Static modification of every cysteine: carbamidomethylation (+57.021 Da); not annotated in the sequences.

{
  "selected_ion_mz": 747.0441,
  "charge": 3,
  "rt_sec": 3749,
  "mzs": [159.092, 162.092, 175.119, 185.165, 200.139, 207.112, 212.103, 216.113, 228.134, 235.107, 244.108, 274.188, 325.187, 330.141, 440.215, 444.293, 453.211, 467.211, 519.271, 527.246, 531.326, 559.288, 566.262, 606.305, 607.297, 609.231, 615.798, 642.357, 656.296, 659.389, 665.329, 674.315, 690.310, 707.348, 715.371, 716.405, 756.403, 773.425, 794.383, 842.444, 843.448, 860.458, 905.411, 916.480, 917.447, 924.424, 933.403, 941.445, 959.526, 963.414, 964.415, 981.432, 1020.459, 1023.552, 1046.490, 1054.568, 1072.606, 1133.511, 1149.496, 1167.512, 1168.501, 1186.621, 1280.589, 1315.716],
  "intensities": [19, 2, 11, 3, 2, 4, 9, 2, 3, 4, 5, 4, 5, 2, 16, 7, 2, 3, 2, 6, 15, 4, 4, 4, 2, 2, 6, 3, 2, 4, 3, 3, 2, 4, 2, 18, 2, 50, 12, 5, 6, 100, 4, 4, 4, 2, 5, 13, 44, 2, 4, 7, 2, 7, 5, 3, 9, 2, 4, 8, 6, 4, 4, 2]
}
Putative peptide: FSPNLDSYGWLVSGGQSGLVR, 99%
Monoisotopic mass: 2238.1069 Da; Error: +1.6 ppm; Matched intensity: 76%; Bond coverage: 15 of 20; Source protein: General transcription factor 3C polypeptide 2 (GTF3C2, Q8WUA4); Residues: 842-862; Neutral mass: 2238.110 Da; Residues whose order the peaks leave open: F1-S2, P3-L5, S7-Y8, G18-L19
Fragment matches: y9 860.46, y8 773.43, y10 959.53, imm(W) 159.09, y7 716.41, internal PNLD 440.22, y5 531.33, y1 175.12, internal PN 212.10, y11 1072.61, b10 1167.51, y4 444.29, b9 981.43, internal PNLDS 527.25, internal PNL 325.19, internal GW 244.11, y9-18 842.44, y6 659.39, a2 207.11, b10-18 1149.50, b2 235.11, b5 559.29, y2 274.19, b11 1280.59, b6 674.32, y6-17 642.36, internal NL 228.13, internal SGGQ 330.14, y8-17 756.40, b9-18 963.41, internal GW-28 216.11, internal PNLDSY 690.31, y13 1315.72, internal NL-28 200.14

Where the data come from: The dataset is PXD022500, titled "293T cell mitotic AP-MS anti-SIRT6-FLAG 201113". Sample species: Homo sapiens. Sample details: strain: HEK293T; material: cells; treatment: paclitaxel (mitotic arrest); time: mitosis; medium: DMEM with 10% fetal bovine serum; extract: anti-FLAG immunoprecipitation, in-gel digest. Proteins were cut into peptides with trypsin. Run on Q Exactive HF, fragmented with HCD.